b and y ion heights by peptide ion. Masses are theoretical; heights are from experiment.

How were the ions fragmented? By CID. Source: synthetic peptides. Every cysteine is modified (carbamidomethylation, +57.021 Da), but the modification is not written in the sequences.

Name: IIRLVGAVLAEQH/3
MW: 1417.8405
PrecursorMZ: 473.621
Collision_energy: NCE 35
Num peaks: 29
156.077 5 y1
242.611 4 y4^2
248.684 1 b4^2
284.135 6 y2
298.218 2 b5^2
299.153 39 y5^2
326.729 1 b6^2
348.687 15 y6^2
362.247 12 b7^2
383.277 2 b3
384.206 2 y7^2
411.782 86 b8^2
413.178 42 y3
462.251 1 y9^2
484.215 100 y4
496.361 2 b4
503.842 38 b10^2
568.364 9 b11^2
595.429 4 b5
596.844 7 y11^2
597.299 61 y5
632.393 2 b12^2
652.450 2 b6
653.385 1 y12^2
696.367 4 y6
723.488 29 b7
822.556 47 b8
824.426 6 y8
935.640 2 b9

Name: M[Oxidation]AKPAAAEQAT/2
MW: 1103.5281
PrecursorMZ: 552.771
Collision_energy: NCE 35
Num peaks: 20
191.103 2 y2
319.161 2 y3
329.173 1 b7^2
347.175 4 b3
393.694 5 b8^2
444.228 2 b4
448.204 4 y4
457.724 32 b9^2
479.254 6 y10^2
493.242 100 b10^2
515.265 3 b5
519.241 7 y5
586.302 5 b6
590.278 1 y6
657.339 7 b7
758.368 10 y8
786.381 10 b8
886.463 1 y9
914.440 9 b9
985.477 1 b10

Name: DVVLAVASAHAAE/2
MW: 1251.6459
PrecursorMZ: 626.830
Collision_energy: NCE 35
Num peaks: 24
215.103 4 b2
219.098 7 y2
290.135 4 y3
314.171 10 b3
328.654 1 y7^2
427.194 23 y4
470.248 5 y10^2
482.267 24 b10^2
498.231 39 y5
517.785 46 b11^2
519.783 7 y11^2
553.304 100 b12^2
569.317 9 y12^2
585.263 62 y6
597.361 34 b6
656.300 36 y7
668.398 53 b7
755.368 43 y8
826.405 28 y9
939.489 11 y10
963.526 20 b10
1034.563 30 b11
1038.558 4 y11
1105.600 93 b12

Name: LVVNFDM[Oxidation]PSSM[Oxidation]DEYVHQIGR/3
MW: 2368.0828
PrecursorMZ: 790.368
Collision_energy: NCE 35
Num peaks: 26
305.675 1 y5^2
312.228 6 b3
345.224 1 y3
426.271 4 b4
473.283 2 y4
501.262 3 y8^2
573.340 9 b5
610.342 7 y5
632.293 1 y10^2
675.809 6 y11^2
688.366 8 b6
709.410 3 y6
719.325 92 y12^2
767.851 83 y13^2
835.402 9 b7
841.369 38 y14^2
872.474 1 y7
898.883 87 y15^2
972.417 49 y16^2
1001.516 2 y8
1012.940 2 b17^2
1019.487 1 b9
1029.438 100 y17^2
1069.482 3 b18^2
1078.972 92 y18^2
1128.507 2 y19^2

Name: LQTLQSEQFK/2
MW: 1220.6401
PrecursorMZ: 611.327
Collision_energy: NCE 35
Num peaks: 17
242.150 24 b2
294.181 7 y2
343.198 9 b3
422.240 11 y3
456.282 5 b4
490.756 1 y8^2
551.282 12 y4
554.785 8 y9^2
584.340 12 b5
638.314 24 y5
671.372 5 b6
766.373 25 y6
800.415 5 b7
879.457 21 y7
928.473 5 b8
980.505 100 y8
1075.542 5 b9

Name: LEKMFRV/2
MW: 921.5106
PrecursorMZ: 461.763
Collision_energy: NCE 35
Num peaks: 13
243.134 20 b2
274.187 4 y2
340.699 100 y5^2
371.229 6 b3
403.223 26 b6^2
405.221 20 y6^2
421.256 34 y3
502.269 12 b4
552.296 82 y4
649.338 2 b5
680.391 75 y5
805.439 2 b6
809.434 6 y6

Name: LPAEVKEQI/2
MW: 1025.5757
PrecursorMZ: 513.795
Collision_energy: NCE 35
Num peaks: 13
211.144 4 b2
282.181 2 b3
411.224 4 b4
448.248 5 b8^2
457.253 100 y8^2
517.298 1 y4
616.366 9 y5
638.387 1 b6
745.409 8 y6
767.430 1 b7
816.446 20 y7
895.488 2 b8
913.499 4 y8